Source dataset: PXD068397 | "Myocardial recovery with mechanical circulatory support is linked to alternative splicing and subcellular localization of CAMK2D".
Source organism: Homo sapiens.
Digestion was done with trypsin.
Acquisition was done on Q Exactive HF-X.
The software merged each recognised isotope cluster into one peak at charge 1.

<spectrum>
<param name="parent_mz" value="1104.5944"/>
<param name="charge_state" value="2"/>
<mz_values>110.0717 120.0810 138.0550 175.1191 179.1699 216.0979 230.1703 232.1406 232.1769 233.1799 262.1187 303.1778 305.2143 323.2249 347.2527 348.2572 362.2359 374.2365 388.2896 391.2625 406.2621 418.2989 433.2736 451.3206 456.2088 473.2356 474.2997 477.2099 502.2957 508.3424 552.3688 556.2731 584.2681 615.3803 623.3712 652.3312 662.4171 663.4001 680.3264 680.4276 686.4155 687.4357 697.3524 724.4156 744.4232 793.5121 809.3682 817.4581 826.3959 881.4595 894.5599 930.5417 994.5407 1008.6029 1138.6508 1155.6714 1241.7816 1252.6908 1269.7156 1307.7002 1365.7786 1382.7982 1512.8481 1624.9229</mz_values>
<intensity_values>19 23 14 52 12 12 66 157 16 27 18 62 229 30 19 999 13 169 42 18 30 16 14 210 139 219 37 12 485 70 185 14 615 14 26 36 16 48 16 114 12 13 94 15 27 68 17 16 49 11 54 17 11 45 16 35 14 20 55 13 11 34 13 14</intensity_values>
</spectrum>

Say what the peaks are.
451.3206 y1
552.3688 y2
680.4276 y3
793.5121 y4
894.5599 y5
1008.6029 y6
1155.6714 y7
1269.7156 y8
1382.7982 y9
1624.9229 y11
456.2088 b1
584.2681 b2
697.3524 b3
826.3959 b4
662.4171 y3-H2O
663.4001 y3-NH3
1138.6508 y7-NH3
1252.6908 y8-NH3
1365.7786 y9-NH3
680.3264 b3-NH3
809.3682 b4-NH3
556.2731 a2
477.2099 internal-NFNT
120.0810 immonium F
305.2143 whole tag

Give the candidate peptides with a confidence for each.
[TMTpro]-C[Trioxidation]QLEINFNTLQTK[TMTpro]
Probability: 90%

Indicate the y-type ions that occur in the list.
y1, y2, y3, y4, y5, y6, y7, y8, y9 and y11.

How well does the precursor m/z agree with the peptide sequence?
Theoretical m/z = 1104.5949, thus error = -0.5 ppm.

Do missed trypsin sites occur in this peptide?
None were missed.

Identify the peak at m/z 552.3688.
The peak at m/z 552.3688 is assigned to y2, which represents the last 2 residues (TK), charge 1+.